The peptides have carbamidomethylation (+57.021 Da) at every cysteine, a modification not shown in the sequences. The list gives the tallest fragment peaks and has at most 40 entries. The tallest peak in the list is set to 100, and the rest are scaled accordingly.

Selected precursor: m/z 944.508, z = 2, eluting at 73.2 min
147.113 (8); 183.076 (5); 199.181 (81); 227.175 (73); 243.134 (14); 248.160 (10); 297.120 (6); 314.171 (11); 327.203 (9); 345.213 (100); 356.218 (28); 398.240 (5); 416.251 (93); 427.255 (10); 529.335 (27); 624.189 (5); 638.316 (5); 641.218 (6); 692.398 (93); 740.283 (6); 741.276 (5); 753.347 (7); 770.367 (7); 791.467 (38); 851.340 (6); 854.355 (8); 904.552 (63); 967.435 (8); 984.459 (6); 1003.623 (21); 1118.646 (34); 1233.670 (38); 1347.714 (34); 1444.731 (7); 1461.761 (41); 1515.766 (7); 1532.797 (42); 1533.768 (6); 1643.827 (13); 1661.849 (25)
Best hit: ILEANNDDVLVYIAPTK
Confidence: 99%
PTMs: none
Formula: C85H138N20O28
Bonds covered: 15 of 16
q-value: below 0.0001
Precursor neutral mass: 1887.001 Da
Order not fixed by the main ion series: none
Ion assignments:
147.113 (8) (y1+); 183.076 (5) (?); 199.181 (81) (a2+); 227.175 (73) (b2+); 243.134 (14) (internal LE); 248.160 (10) (y2+); 297.120 (6) (?); 314.171 (11) (internal LEA); 327.203 (9) (y3-H2O+); 345.213 (100) (y3+); 356.218 (28) (b3+); 398.240 (5) (y4-H2O+); 416.251 (93) (y4+); 427.255 (10) (b4+); 529.335 (27) (y5+); 624.189 (5) (?); 638.316 (5) (b6-NH3+); 641.218 (6) (?); 692.398 (93) (y6+); 740.283 (6) (?); 741.276 (5) (?); 753.347 (7) (b7-NH3+); 770.367 (7) (b7+); 791.467 (38) (y7+); 851.340 (6) (?); 854.355 (8) (?); 904.552 (63) (y8+); 967.435 (8) (b9-NH3+); 984.459 (6) (b9+); 1003.623 (21) (y9+); 1118.646 (34) (y10+); 1233.670 (38) (y11+); 1347.714 (34) (y12+); 1444.731 (7) (y13-NH3+); 1461.761 (41) (y13+); 1515.766 (7) (y14-NH3+); 1532.797 (42) (y14+); 1533.768 (6) (?); 1643.827 (13) (y15-H2O+); 1661.849 (25) (y15+)

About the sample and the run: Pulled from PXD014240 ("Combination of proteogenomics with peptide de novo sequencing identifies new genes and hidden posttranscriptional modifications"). The sample analysed here came from Sordaria macrospora. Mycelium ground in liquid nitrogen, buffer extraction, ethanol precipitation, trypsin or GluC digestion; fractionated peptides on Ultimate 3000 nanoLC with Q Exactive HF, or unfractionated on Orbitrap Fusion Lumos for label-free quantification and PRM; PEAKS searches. The sample: strain: R19027 (wild type); genotype: wild type; genome: PRJNA391581; material: mycelium; time: 7 days; medium: BMM liquid medium; method: trypsin digestion, pH 8. Peptides were generated by digestion with trypsin.